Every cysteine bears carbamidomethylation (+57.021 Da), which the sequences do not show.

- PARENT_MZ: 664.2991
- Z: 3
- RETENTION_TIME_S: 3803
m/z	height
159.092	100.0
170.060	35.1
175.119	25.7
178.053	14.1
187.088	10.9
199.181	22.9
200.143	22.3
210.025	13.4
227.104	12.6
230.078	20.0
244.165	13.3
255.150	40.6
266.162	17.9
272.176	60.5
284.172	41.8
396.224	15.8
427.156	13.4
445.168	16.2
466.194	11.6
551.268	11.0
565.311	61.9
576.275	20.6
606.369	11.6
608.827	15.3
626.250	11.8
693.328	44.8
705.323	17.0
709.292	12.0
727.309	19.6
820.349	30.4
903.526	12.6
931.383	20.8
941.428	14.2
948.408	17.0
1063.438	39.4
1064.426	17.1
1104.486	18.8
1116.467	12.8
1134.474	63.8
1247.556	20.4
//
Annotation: 284.172 y2 +HK; 576.275 y4 +YE; 705.323 y5 +E; 820.349 y6 +D; 948.408 y7 +Q; 1063.438 y8 +D; 1134.474 y9 +A; 1247.556 y10 +L; 266.162 y2-H2O; 931.383 y7-NH3; 466.194 y7-NH3(2+); 1116.467 y9-H2O; 727.309 b6-NH3; 272.176 a2; 230.078 internal DN; 445.168 internal DNNT; 159.092 imm(W)
Likeliest peptide: WLDNNTLADQDEYEHK (0.99)
Modified residues: none
Chemical formula: C86H123N23O32
Theoretical neutral mass: 1989.8704 Da
Error: +2.5 ppm
Bonds covered: 8 of 15
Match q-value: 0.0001
Measured neutral mass: 1989.875 Da

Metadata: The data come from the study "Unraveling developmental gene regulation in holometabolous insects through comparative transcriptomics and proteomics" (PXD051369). The sample analysed here came from Bombyx mori. Conditions of this sample: material: whole animal; time: pupa, day 3 post-pupation; stage: pupa. Cleaved with trypsin. Spectra from Orbitrap Exploris 480, fragmentation method HCD.